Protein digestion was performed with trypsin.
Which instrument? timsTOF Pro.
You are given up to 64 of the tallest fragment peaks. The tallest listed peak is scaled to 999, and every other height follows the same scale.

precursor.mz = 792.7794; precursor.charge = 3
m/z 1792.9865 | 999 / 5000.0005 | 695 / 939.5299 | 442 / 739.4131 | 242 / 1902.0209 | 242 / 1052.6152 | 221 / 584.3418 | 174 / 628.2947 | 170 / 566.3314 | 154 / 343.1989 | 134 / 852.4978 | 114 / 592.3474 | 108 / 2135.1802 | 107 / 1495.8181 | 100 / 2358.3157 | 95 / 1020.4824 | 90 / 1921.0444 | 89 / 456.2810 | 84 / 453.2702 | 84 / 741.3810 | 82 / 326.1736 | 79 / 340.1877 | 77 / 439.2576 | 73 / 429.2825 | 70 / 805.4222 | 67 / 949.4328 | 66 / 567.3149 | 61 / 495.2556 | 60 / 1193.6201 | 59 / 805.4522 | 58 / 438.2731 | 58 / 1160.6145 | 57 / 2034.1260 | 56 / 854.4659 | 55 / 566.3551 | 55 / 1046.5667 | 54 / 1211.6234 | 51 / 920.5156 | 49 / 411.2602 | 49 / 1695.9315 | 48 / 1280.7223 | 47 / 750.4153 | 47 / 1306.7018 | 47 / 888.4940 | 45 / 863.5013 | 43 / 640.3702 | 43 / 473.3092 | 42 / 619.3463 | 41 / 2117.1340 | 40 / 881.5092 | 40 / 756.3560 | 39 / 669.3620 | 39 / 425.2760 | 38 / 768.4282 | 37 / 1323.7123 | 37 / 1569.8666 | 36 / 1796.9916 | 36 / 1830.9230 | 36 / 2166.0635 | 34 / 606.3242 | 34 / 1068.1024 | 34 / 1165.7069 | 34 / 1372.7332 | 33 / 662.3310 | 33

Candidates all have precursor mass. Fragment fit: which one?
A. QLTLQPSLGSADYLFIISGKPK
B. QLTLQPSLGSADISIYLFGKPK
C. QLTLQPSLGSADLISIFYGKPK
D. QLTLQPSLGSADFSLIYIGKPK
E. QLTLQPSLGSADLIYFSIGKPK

Choice C (QLTLQPSLGSADLISIFYGKPK). Matched b and y ions: 16 for A, 18 for B, 21 for C, 16 for D and 18 for E.

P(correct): 0.99
Fragment ions: 429.2825: y4, 592.3474: y5, 739.4131: y6, 852.4978: y7, 939.5299: y8, 1052.6152: y9, 1165.7069: y10, 1280.7223: y11, 1495.8181: y14, 1695.9315: y16, 1792.9865: y17, 1921.0444: y18, 2034.1260: y19, 2135.1802: y20, 1068.1024: y20++, 343.1989: b3, 456.2810: b4, 584.3418: b5, 768.4282: b7, 881.5092: b8, 1211.6234: b12, 326.1736: b3-NH3, 438.2731: b4-H2O, 439.2576: b4-NH3, 566.3314: b5-H2O, 567.3149: b5-NH3, 750.4153: b7-H2O, 863.5013: b8-H2O, 920.5156: b9-H2O, 1193.6201: b12-H2O, 1306.7018: b13-H2O